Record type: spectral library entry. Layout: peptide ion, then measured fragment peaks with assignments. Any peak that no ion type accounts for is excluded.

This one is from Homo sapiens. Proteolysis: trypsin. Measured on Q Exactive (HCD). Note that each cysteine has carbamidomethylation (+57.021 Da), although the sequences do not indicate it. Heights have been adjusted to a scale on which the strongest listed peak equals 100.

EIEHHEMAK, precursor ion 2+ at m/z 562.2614
-----
m/z 110.071, rel_int 100, ion Imm-H
m/z 129.102, rel_int 64, ion y1-H2O
m/z 130.086, rel_int 24, ion y1-NH3
m/z 147.112, rel_int 40, ion y1
m/z 215.138, rel_int 59, ion a2
m/z 218.148, rel_int 19, ion y2
m/z 239.111, rel_int 12, ion internal EH-CO
m/z 243.134, rel_int 8, ion b2
m/z 249.096, rel_int 13, ion internal EH-H2O
m/z 267.107, rel_int 25, ion internal EH
m/z 275.123, rel_int 13, ion internal HH
m/z 349.188, rel_int 9, ion y3
m/z 376.676, rel_int 7, ion y6²⁺
m/z 379.162, rel_int 11, ion b6-H2O²⁺
m/z 469.185, rel_int 7, ion internal HEMA
m/z 478.227, rel_int 6, ion y4
m/z 491.218, rel_int 17, ion b4-H2O
m/z 497.741, rel_int 8, ion y8²⁺
m/z 553.259, rel_int 47, ion parent-H2O²⁺
m/z 615.286, rel_int 15, ion y5
m/z 628.279, rel_int 10, ion b5-H2O
m/z 752.350, rel_int 12, ion y6
m/z 757.319, rel_int 13, ion b6-H2O
m/z 775.328, rel_int 10, ion b6
m/z 881.393, rel_int 11, ion y7
-----
Estimated confidence: secure, 99%

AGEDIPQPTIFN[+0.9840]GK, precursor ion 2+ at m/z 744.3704
-----
m/z 129.066, rel_int 14, ion b2
m/z 129.102, rel_int 5, ion y1-H2O
m/z 181.097, rel_int 10, ion internal PT-H2O
m/z 187.071, rel_int 10, ion internal GE
m/z 199.107, rel_int 7, ion internal PT
m/z 204.133, rel_int 13, ion y2
m/z 226.118, rel_int 22, ion internal PQ
m/z 227.065, rel_int 6, ion internal ED-H2O
m/z 245.076, rel_int 12, ion internal ED
m/z 258.108, rel_int 13, ion b3
m/z 302.097, rel_int 15, ion internal GED
m/z 319.160, rel_int 8, ion y3
m/z 326.171, rel_int 6, ion internal DIP
m/z 373.134, rel_int 40, ion b4
m/z 458.222, rel_int 34, ion a5
m/z 466.229, rel_int 17, ion y4
m/z 468.206, rel_int 5, ion b5-H2O
m/z 486.218, rel_int 33, ion b5
m/z 501.765, rel_int 8, ion y9²⁺
m/z 574.281, rel_int 5, ion internal PTIFN[+0.9840]
m/z 711.322, rel_int 5, ion b7
m/z 777.411, rel_int 34, ion y7
m/z 1002.520, rel_int 100, ion y9
-----
Estimated confidence: secure, 99%